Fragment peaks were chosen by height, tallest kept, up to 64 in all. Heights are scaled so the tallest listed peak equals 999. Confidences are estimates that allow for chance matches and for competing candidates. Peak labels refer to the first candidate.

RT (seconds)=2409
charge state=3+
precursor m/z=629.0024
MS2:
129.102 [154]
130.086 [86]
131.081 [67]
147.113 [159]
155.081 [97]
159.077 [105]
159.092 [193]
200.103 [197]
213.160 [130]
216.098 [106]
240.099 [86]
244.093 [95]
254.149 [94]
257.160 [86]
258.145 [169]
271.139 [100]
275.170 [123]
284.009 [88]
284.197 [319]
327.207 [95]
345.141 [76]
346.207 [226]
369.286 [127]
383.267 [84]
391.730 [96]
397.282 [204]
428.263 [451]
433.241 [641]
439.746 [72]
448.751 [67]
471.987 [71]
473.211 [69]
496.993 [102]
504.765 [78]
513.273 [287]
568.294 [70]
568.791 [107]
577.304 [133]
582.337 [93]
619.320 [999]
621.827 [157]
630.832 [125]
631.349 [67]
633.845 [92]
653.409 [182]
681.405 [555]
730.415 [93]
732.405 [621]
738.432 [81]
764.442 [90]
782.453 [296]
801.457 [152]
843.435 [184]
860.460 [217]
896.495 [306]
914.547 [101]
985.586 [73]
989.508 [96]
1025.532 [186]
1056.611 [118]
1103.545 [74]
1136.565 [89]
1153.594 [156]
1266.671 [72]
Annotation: 147.113 y1, 275.170 y2, 346.207 y3, 433.241 y4, 619.320 y5, 732.405 y6, 860.460 y7, 989.508 y8, 1103.545 y9, 159.077 b2, 428.263 b4, 582.337 b6, 681.405 b7, 782.453 b8, 391.730 b8^2, 896.495 b9, 448.751 b9^2, 1025.532 b10, 513.273 b10^2, 1153.594 b11, 577.304 b11^2, 1266.671 b12, 633.845 b12^2, 129.102 y1-H2O, 130.086 y1-NH3, 257.160 y2-H2O, 258.145 y2-NH3, 843.435 y7-NH3, 254.149 b3-H2O, 764.442 b8-H2O, 439.746 b9-H2O^2, 504.765 b10-NH3^2, 1136.565 b11-NH3, 568.294 b11-H2O^2, 568.791 b11-NH3^2, 131.081 a2, 653.409 a7, 155.081 PG internal, 200.103 AQ internal, 216.098 TN internal, 244.093 NE internal, 345.141 TNE internal, 473.211 WSAQ internal, 159.092 immonium W
What it could be:
1) GTLRPGVTNEQLWSAQK	99%
Monoisotopic mass: 1883.9854 Da | Matched intensity: 78% | Protein's organism: Homo sapiens

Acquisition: Species of origin: Homo sapiens. Acquired with HCD fragmentation.